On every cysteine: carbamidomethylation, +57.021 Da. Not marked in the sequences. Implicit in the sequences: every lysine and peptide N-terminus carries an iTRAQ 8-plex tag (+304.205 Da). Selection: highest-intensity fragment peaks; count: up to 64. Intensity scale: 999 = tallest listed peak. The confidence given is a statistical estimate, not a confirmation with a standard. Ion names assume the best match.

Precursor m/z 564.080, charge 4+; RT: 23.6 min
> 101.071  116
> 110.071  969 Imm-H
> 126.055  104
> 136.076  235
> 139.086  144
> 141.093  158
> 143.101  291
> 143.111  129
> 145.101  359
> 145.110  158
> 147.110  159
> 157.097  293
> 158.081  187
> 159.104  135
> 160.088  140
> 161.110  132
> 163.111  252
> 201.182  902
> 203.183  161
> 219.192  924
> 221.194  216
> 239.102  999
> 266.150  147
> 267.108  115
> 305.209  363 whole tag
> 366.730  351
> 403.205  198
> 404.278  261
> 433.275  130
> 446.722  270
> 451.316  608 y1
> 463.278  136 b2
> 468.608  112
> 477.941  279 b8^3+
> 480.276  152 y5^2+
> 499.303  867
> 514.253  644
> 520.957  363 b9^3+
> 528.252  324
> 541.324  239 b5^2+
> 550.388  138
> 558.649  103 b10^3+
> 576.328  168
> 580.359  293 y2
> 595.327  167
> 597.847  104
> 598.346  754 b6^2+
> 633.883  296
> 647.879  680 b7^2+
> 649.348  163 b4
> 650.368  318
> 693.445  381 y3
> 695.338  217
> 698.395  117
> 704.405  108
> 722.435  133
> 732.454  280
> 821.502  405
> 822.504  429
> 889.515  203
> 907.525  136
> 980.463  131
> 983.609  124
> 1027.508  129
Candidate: GTADKNVHELEK (confidence 0.99)
Mods: only the fixed ones; Molecular formula: C77[13C]21H165N26[15N]3O30; Monoisotopic mass: 2252.2893 Da; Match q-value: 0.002; Protein match: Putative myosin heavy chain, non-muscle-like (C7M84_023302, A0A3R7MQU7); Protein positions: 1050-1061; Species: Penaeus vannamei; Neutral mass: 2252.291 Da; Order not shown by the fragments: G1-T2, A3-D4

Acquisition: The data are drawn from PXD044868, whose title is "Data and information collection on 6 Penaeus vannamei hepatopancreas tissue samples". Sample origin: Penaeus vannamei. Recorded for this sample: material: hepatopancreas; treatment: white spot syndrome virus infection; time: 12 h post infection. The digestion used trypsin. Source instrument: Q Exactive HF.